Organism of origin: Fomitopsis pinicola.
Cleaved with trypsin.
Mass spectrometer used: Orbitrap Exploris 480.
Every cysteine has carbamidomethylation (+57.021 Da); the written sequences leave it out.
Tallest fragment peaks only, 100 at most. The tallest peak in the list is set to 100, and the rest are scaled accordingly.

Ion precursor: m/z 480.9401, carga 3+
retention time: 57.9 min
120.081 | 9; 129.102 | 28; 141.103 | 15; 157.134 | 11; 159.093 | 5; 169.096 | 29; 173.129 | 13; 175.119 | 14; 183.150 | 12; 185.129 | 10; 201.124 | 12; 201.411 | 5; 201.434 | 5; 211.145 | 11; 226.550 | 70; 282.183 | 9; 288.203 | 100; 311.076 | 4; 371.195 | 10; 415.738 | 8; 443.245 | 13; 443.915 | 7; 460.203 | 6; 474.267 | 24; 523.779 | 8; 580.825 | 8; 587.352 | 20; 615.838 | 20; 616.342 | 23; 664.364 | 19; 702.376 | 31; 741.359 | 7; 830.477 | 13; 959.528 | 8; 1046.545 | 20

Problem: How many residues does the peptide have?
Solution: The peptide has 13 residues.

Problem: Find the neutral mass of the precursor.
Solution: Subtract 1.00728 from the m/z and multiply the result by 3: 1439.798 Da.

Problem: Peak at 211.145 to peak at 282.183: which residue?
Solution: The residue mass of alanine (A) is 71.037, which matches the gap of 71.038.

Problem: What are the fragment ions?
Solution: int. PA-CO 141.103, int. AL-CO 157.134, int. PA 169.096, int. LS-CO 173.129, y1 175.119, a2 183.150, int. AL 185.129, int. LS 201.124, b2 211.145, b3 282.183, y2 288.203, y7^2+ 415.738, y12^3+ 443.245, int. SEKD 460.203, y4 474.267, y9^2+ 523.779, y5 587.352, y11^2+ 615.838, y11^2+ isotope 616.342, y12^2+ 664.364, y6 702.376, y7 830.477, y8 959.528, y9 1046.545

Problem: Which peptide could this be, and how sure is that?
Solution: LPALSEKDIADLR - 0.99